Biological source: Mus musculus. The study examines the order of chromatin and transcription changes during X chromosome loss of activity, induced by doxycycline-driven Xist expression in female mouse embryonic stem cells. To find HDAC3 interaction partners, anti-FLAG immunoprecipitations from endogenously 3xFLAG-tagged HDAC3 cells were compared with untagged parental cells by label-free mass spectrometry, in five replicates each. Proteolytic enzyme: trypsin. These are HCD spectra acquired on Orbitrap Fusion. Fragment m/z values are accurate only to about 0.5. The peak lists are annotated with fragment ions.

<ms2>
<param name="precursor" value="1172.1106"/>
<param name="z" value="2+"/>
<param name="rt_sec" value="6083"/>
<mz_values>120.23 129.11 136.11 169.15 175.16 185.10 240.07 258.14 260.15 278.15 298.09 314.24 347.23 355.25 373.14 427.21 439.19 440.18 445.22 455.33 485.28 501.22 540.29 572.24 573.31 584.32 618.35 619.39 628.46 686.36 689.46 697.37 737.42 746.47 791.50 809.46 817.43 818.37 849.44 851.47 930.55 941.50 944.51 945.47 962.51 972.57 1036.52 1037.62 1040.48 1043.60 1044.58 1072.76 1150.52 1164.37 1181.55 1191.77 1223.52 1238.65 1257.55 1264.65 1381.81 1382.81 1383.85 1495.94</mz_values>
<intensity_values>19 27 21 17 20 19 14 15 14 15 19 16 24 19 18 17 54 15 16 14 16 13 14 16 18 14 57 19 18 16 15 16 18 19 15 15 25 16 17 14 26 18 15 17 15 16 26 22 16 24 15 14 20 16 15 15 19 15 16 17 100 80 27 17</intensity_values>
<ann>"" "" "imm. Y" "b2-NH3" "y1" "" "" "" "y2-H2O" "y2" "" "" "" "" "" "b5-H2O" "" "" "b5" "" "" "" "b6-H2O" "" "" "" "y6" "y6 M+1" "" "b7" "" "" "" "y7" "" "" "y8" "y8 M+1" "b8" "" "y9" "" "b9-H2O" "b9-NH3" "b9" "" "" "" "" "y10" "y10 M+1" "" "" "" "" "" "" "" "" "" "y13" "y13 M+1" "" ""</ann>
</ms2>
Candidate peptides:
- NADGSIQYLPIQLLAQPTAACR [0.99]
Formula: C102H167N29O32S
Calculated monoisotopic mass: 2342.2053 Da
Precursor mass error: +0.6 ppm
Matched intensity: 44%
Cleavages seen: 11 of 21
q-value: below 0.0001
Source protein: Unconventional myosin-IXb (Myo9b, Q9QY06)
Taxon: Mus musculus
Neutral mass: 2342.207 Da
Residues the ladder does not order: N1-S5, I6-Q7, P10-Q12, P17-A20